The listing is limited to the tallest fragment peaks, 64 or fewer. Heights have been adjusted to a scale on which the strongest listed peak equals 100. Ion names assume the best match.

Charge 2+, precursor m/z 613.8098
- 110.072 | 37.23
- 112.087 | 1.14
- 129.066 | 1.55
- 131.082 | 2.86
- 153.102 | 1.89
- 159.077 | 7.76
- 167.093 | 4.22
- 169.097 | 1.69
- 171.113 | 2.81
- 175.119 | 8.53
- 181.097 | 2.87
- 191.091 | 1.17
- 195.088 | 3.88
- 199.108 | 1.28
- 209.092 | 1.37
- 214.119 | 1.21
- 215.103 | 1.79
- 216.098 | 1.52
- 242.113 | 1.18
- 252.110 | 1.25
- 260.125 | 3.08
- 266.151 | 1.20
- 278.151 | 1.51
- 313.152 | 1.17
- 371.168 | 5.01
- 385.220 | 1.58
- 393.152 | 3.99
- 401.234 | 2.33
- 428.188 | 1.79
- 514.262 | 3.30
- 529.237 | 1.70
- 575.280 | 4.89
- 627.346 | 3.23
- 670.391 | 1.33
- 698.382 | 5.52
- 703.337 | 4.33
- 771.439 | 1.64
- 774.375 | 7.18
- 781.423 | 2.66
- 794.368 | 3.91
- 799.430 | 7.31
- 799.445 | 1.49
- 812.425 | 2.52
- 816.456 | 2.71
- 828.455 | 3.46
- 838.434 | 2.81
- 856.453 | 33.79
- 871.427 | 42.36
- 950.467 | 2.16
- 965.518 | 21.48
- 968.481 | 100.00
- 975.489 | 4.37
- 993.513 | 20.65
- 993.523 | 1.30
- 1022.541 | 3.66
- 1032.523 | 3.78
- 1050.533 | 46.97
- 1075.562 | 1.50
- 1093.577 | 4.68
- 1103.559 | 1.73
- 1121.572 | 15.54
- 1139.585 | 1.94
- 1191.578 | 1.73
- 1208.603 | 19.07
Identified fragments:
* 110.072 = imm. H
* 112.087 = imm. R-NH3
* 129.066 = int GA
* 159.077 = y2-H2O
* 167.093 = int GH-CO
* 195.088 = int GH
* 216.098 = y3-H2O
* 252.110 = int GHG
* 371.168 = y4
* 385.220 = b3
* 428.188 = y5
* 514.262 = b4
* 529.237 = y6
* 627.346 = b5
* 670.391 = a6
* 698.382 = b6
* 771.439 = a7
* 781.423 = b7-H2O
* 799.430 = b7
* 828.455 = a8
* 838.434 = b8-H2O
* 856.453 = b8
* 965.518 = a9
* 993.513 = b9
* 1022.541 = a10
* 1032.523 = b10-H2O
* 1050.533 = b10
* 1093.577 = a11
* 1103.559 = b11-H2O
* 1121.572 = b11
Best candidate: RVEEIATGHGAS
Confidence in the match: 99%
PTMs: none | Chemical formula: C50H83N17O19 | Error: -0.1 ppm | Explained intensity: 51% | Bond coverage: 9 of 11 | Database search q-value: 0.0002 | Protein's organism: Streptomyces rimosus | Neutral mass: 1225.605 Da | Residues whose order the peaks leave open: R1-E3

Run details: This one is from Streptomyces rimosus subsp. rimosus. Multi-omics comparison of wild-type Streptomyces rimosus with a classical-mutagenesis oxytetracycline hyperproducer, and a derivative in which the oxytetracycline cluster was deleted, grown in mannitol minimal medium. Label-free proteomes were taken during the oxytetracycline production phase (24 h) in biological triplicates. The runs here are MaxQuant peak-list partitions that each contain spectra from all samples. The sample: material: cells. Protease used: trypsin. The instrument used was Q Exactive HF. Charge deconvolution was applied to those fragments whose charge was readable.